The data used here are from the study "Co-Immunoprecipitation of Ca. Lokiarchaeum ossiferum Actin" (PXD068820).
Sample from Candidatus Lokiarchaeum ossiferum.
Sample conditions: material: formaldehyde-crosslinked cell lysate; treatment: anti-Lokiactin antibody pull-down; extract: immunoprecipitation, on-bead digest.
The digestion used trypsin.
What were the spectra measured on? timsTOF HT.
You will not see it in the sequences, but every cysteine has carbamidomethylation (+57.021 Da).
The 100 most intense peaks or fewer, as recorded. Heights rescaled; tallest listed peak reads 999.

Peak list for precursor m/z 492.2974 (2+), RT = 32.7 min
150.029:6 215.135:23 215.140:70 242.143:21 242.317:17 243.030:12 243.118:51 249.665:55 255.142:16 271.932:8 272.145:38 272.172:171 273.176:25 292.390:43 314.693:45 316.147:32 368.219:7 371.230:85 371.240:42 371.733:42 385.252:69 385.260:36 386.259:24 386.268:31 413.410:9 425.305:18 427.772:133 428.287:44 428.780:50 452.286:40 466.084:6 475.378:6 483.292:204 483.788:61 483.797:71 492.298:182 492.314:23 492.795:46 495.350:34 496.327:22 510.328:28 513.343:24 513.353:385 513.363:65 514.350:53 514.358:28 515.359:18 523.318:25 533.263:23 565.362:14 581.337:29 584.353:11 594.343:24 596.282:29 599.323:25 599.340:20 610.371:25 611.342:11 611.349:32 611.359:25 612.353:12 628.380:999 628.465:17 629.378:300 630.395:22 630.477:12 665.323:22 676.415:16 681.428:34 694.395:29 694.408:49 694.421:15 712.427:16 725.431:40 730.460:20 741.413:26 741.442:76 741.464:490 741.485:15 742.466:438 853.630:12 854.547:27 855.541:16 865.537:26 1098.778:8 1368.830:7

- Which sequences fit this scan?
  ELIDKLPR (99%)

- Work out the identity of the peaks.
  215.14 (a2), 255.14 (y2-NH3), 272.17 (y2), 273.18 (y2 isotope), 314.69 (y5²⁺), 371.24 (y6²⁺), 385.26 (y3), 427.77 (y7²⁺), 483.29 (prec-H2O²⁺), 483.80 (prec-H2O²⁺ isotope), 492.30 (prec²⁺), 496.33 (y4-NH3), 513.35 (y4), 514.36 (y4 isotope), 515.36 (y4 2nd isotope), 581.34 (b5-H2O), 599.34 (b5), 610.37 (y5-H2O), 611.35 (y5-NH3), 612.35 (y5-NH3 isotope), 628.38 (y5), 629.38 (y5 isotope), 694.41 (b6-H2O), 712.43 (b6), 741.46 (y6), 742.47 (y6 isotope), 854.55 (y7)

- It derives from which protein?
  Uncharacterized protein (NEF87_001187, A0ABY6HR78), residues 60 to 67.

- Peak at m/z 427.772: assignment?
  Identity of m/z 427.772: y7²⁺ - the last 7 residues (LIDKLPR), charge 2+.

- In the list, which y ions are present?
  y2, y3, y4, y5, y6 and y7.